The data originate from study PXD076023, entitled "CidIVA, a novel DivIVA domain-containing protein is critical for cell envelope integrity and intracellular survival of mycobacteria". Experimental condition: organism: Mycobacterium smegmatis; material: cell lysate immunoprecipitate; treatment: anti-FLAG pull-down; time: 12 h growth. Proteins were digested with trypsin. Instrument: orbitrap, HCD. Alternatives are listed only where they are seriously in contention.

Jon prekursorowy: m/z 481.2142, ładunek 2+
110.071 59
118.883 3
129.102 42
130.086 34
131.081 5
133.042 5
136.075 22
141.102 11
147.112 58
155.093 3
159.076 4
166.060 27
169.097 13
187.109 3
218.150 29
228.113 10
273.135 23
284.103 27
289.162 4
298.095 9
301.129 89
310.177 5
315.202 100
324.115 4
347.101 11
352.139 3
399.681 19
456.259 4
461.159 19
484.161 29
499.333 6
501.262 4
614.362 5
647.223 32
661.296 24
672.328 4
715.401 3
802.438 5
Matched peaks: 147.112 [y1 +K], 218.150 [y2 +A], 315.202 [y3 +P], 501.262 [y5 +AD], 661.296 [y6 +C[Carbamidomethyl]], 399.681 [y7++ +H], 301.129 [b2 +YH], 461.159 [b3 +C[Carbamidomethyl]], 647.223 [b5 +AD], 324.115 [b5++], 129.102 [y1-H2O], 130.086 [y1-NH3], 273.135 [a2], 141.102 [int PA-CO], 169.097 [int PA], 298.095 [int HC[Carbamidomethyl]], 347.101 [int C[Carbamidomethyl]AD], 484.161 [int HC[Carbamidomethyl]AD], 110.071 [H immonium], 133.042 [C(cam) immonium], 136.075 [Y immonium]
Best match: YHC[Carbamidomethyl]ADPAK - high
Modifications: carbamidomethylation on C3
Monoisotopic mass: 960.4124 Da
Precursor error: +1.6 ppm
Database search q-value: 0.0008
Residues the ladder does not order: A4-D5